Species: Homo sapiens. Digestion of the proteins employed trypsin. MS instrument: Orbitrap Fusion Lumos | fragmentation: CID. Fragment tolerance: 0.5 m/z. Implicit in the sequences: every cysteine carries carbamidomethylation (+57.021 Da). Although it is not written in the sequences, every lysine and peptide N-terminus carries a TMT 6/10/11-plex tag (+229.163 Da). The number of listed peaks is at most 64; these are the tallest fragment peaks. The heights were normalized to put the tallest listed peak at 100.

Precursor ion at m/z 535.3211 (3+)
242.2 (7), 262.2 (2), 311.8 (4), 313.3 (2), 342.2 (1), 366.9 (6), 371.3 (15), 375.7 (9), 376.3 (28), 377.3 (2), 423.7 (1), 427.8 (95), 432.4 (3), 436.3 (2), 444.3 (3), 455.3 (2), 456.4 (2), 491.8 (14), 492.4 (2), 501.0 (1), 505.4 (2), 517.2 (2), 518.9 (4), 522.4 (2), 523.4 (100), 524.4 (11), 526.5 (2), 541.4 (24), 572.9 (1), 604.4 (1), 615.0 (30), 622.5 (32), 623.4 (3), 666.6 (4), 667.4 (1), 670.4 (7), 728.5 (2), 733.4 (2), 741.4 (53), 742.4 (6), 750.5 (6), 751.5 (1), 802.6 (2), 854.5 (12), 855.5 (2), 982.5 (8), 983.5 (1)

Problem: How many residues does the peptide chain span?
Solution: Length: 10 residues.

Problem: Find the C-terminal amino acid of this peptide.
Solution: Lysine, written K.

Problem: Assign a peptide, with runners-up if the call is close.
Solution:
1. VDPEALQVFK [confident]

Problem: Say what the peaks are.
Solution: 311.8 -> y3++, 371.3 -> b5++, 375.7 -> y4++, 376.3 -> y1, 377.3 -> y1 M+1, 427.8 -> b6++, 432.4 -> y5++, 444.3 -> b2, 491.8 -> b7++, 523.4 -> y2, 524.4 -> y2 M+1, 541.4 -> b3 or b8++, 615.0 -> b9++, 622.5 -> y3, 623.4 -> y3 M+1, 670.4 -> b4, 741.4 -> b5, 742.4 -> b5 M+1, 750.5 -> y4, 751.5 -> y4 M+1, 854.5 -> b6, 855.5 -> b6 M+1, 982.5 -> b7, 983.5 -> b7 M+1

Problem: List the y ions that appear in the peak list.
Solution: y1, y2, y3, y4 and y5.

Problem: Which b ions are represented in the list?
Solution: b2, b4, b5, b6, b7 and b9.

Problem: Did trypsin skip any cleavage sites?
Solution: None present.

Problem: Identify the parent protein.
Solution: Ankyrin repeat and SOCS box protein 1 (ASB1, Q9Y576), residues 281 to 290.